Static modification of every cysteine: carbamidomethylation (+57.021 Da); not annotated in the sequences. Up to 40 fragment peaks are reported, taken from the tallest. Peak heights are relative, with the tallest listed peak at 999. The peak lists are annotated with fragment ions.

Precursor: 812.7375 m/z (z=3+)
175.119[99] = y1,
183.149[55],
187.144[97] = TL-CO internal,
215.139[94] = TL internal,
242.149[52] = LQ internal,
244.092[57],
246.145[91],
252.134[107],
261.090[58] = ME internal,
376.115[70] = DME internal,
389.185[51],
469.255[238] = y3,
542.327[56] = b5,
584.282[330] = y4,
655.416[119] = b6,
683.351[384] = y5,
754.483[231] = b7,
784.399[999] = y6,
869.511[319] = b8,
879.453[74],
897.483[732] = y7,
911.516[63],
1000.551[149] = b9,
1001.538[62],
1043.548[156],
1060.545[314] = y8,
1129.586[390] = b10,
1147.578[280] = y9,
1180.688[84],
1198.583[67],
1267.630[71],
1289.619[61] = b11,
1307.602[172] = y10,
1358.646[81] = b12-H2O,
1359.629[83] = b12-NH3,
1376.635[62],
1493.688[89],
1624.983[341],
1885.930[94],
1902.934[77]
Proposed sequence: KATLQLVDMECSYLTVDFFR - secure, 99%
PTMs: only the fixed ones | Theoretical neutral mass: 2435.1865 Da | Explained intensity: 77% | Bonds covered: 14 of 19 | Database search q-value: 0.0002

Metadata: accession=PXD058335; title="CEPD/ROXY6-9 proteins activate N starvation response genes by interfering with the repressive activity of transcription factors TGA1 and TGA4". Biological source: Arabidopsis thaliana. Protease: trypsin. For these measurements the instrument was Q Exactive HF. Peaks come from MaxQuant's processed lists, in which most multiply charged fragments are given as 1+.